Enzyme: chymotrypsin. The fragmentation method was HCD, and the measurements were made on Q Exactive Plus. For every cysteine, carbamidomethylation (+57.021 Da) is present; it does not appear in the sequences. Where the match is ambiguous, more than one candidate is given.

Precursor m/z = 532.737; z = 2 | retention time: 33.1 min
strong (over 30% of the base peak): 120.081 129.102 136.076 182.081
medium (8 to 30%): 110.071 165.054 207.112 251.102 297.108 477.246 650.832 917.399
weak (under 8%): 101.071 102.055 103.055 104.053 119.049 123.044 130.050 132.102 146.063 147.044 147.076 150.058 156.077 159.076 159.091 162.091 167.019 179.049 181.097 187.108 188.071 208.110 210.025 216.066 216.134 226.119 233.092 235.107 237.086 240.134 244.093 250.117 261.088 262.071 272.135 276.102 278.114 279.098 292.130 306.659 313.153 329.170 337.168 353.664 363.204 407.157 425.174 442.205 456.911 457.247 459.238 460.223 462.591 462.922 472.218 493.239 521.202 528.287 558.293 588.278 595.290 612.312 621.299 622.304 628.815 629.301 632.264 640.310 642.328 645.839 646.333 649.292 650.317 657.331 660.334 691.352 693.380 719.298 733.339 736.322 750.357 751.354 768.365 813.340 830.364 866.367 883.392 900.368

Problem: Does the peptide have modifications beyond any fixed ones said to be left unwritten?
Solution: No.

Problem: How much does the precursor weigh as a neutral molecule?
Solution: 1063.459 Da, i.e. (m/z − 1.00728) × 2.

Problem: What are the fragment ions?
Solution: 120.081: immonium F, 136.076: immonium Y, 182.081: y1, 297.108: y2, 207.112: a2, 917.399: y7, 477.246: b4, 830.364: y6, 883.392: b7, 640.310: b5, 101.071: immonium Q, 235.107: b2, 216.134: int SK, 279.098: y2-H2O, 900.368: y7-NH3, 407.157: y3-H2O, 250.117: int NY-CO, 278.114: int NY, 768.365: b6, 493.239: int SKNY, 622.304: b5-H2O, 813.340: y6-NH3, 866.367: b7-NH3, 292.130: int YQ, 459.238: b4-H2O, 442.205: b7++, 244.093: int QD, 460.223: b4-NH3, 750.357: b6-H2O, 363.204: b3, 521.202: int NYQD, 425.174: y3, 612.312: a5

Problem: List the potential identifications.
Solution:
1. FSKNYQDY (high)

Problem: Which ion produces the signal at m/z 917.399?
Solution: mz=917.399; ion=y7; description=the last 7 residues (SKNYQDY), charge 1+

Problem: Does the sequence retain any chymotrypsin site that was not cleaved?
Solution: Missed cleavages: 2; C-terminal to F1 and Y5.

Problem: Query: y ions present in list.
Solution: y1, y2, y3, y6 and y7.

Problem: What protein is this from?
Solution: Myelin proteolipid protein (PLP1, P60201), residues 51 to 58.